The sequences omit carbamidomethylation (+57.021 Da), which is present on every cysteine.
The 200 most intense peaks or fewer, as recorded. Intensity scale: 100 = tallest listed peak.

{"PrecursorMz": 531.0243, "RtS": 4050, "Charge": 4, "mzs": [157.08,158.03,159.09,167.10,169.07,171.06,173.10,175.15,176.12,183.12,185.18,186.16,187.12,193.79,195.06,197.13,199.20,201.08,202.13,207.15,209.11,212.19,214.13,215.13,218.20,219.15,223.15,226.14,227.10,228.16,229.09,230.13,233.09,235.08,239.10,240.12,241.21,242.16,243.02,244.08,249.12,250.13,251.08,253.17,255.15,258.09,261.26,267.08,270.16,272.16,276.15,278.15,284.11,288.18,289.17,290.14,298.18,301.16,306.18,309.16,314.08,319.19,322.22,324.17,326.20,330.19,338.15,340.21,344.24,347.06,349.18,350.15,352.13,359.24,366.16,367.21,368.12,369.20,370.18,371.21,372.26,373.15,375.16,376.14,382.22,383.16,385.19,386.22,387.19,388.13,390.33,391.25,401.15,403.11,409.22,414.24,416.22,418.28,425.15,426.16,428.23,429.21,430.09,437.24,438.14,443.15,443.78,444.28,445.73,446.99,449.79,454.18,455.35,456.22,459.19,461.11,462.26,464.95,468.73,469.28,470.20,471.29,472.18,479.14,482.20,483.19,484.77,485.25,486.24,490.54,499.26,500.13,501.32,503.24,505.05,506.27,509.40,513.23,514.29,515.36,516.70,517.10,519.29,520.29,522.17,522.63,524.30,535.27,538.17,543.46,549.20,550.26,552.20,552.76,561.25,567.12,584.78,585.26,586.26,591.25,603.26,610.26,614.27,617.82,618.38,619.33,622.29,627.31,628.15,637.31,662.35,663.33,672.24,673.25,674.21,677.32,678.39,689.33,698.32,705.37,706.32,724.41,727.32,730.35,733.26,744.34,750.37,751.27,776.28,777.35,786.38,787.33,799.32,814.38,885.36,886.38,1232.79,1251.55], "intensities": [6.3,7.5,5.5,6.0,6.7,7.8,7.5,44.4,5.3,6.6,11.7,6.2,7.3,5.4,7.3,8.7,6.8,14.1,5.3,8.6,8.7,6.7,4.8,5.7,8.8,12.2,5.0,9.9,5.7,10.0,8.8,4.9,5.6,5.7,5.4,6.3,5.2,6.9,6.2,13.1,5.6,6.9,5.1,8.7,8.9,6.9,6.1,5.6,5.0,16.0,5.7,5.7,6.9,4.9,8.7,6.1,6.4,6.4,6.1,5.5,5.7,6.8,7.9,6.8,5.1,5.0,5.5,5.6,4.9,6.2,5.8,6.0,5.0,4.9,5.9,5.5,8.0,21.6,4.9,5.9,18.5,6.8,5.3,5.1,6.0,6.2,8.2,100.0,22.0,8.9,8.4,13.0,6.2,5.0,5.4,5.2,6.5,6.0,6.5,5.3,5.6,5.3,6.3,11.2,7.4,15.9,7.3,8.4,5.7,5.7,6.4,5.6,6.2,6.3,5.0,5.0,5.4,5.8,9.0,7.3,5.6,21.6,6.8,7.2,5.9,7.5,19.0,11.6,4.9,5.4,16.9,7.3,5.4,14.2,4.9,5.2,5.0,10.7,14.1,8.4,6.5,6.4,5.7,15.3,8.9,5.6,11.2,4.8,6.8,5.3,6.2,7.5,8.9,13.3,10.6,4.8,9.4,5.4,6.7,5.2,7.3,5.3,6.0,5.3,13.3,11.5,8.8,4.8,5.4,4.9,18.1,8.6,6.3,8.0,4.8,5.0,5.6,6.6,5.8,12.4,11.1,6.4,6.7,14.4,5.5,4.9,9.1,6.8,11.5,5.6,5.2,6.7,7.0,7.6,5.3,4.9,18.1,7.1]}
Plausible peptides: {"TREKVEAAM[Oxidation]AELNYIPNR": 0.99}
Chemical formula: C90H149N27O30S
Precursor mass error: -0.2 ppm
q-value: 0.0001
Neutral mass: 2120.068 Da
Peaks accounted for:
- 175.15: y_1
- 272.16: y_2-NH3
- 289.17: y_2
- 359.24: a_3
- 369.20: b_3-H2O or y_3-NH3
- 372.26: b_6 2+
- 386.22: y_3
- 499.26: y_4
- 500.13: y_4 isotope
- 552.76: b_10 2+
- 614.27: b_5
- 622.29: y_16 3+
- 662.35: y_5
- 663.33: y_5 isotope
- 730.35: b_13 2+
- 776.28: y_6
- 777.35: y_6 isotope
- 814.38: b_7

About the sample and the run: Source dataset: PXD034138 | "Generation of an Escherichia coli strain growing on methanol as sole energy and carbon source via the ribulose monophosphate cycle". The sample was obtained from Escherichia coli. Recorded for this sample: material: cells. Digest: trypsin. Instrument for these spectra: Orbitrap Fusion Lumos. MS2 resolution: low (0.5 m/z tolerance).